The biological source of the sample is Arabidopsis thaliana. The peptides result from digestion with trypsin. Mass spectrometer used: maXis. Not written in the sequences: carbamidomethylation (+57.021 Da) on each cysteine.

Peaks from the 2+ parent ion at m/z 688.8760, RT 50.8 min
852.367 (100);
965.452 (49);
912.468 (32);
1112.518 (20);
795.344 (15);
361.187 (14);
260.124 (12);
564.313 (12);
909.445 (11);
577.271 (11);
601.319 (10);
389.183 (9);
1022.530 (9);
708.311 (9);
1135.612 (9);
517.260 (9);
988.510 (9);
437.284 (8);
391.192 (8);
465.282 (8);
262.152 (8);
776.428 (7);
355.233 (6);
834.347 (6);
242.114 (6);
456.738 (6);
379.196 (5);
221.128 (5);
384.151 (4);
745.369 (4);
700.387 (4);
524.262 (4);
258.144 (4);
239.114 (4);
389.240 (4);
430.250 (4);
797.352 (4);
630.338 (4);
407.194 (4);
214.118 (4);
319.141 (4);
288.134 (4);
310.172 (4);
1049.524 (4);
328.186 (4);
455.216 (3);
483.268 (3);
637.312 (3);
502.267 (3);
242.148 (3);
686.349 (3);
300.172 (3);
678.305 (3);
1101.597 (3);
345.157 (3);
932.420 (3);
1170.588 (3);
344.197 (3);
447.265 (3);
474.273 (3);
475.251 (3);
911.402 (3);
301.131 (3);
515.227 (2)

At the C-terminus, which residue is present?
Lysine [K].

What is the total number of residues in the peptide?
12 residues long.

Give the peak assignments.
mz,ion
389.240,y3+
601.319,y5+
700.387,y6+
912.468,y8+
456.738,y8++
1049.524,y9+
465.282,b4+
776.428,b7+
988.510,b9+
1101.597,b10+
258.144,y2-H2O+
437.284,a4+

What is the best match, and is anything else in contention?
#1 LLTHPDVPDIEK (0.99)

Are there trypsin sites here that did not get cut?
No.